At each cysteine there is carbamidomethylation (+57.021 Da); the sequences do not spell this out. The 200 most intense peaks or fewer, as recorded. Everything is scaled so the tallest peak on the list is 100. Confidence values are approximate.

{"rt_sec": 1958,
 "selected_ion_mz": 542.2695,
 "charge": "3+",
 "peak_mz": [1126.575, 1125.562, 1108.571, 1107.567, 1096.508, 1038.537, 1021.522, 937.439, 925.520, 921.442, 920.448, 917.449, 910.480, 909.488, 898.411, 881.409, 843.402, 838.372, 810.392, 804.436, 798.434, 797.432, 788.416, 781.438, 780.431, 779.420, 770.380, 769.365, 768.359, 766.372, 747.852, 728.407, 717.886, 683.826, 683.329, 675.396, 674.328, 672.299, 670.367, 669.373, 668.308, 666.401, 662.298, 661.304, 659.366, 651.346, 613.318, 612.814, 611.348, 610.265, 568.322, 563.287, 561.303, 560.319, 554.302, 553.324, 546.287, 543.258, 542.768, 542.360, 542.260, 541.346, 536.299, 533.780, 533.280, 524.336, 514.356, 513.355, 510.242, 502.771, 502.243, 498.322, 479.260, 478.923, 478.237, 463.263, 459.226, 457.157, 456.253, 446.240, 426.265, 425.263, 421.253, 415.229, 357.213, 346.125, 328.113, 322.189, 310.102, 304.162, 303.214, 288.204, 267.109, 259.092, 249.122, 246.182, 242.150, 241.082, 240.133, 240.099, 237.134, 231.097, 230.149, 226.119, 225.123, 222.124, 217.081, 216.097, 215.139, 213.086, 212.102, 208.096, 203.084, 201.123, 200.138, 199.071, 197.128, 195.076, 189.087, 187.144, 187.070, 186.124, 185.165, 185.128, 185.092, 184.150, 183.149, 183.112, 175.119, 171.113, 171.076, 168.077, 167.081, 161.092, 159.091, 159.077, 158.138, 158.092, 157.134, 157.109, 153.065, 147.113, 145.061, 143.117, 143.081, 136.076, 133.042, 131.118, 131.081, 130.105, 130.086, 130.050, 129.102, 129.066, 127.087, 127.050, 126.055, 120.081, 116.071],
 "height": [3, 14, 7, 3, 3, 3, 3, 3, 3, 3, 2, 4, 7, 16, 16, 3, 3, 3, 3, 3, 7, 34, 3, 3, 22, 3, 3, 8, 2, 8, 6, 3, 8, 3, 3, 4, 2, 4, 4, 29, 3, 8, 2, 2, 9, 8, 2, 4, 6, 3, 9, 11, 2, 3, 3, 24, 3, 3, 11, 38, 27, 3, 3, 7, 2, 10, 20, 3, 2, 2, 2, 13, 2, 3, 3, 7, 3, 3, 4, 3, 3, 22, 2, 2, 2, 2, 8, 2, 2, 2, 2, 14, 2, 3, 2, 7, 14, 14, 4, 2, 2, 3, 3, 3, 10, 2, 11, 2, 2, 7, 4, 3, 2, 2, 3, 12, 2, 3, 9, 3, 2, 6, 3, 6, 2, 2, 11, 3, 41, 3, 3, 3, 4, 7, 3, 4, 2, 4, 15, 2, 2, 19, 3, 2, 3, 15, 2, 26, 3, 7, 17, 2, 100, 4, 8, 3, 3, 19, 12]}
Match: LQEESEENIQHLR, 0.99
Modified residues: none
Formula: C67H109N21O26
Calculated monoisotopic mass: 1623.7853 Da
Intensity explained: 20%
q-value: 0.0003
Interpreted peaks: 157.109 [y1-H2O] | 158.092 [y1-NH3] | 175.119 [y1] | 225.123 [b2-NH3] | 242.150 [b2] | 288.204 [y2] | 328.113 [int(EES-H2O)] | 346.125 [int(EES)] | 425.263 [y3] | 426.265 [y3 13C] | 446.240 [y7-H2O^2] | 536.299 [y4-NH3] | 553.324 [y4] | 563.287 [y9^2] | 666.401 [y5] | 683.329 [y11-H2O^2] | 683.826 [y11-H2O^2 13C] | 747.852 [y12-NH3^2] | 909.488 [y7] | 1021.522 [y8-NH3] | 1038.537 [y8] | 1107.567 [y9-H2O] | 1125.562 [y9] | 1126.575 [y9 13C]

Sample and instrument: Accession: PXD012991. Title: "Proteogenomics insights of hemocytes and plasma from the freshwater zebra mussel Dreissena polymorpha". Taxonomy: Dreissena polymorpha. Proteins were subjected to digestion with trypsin. Spectrometer: Q Exactive.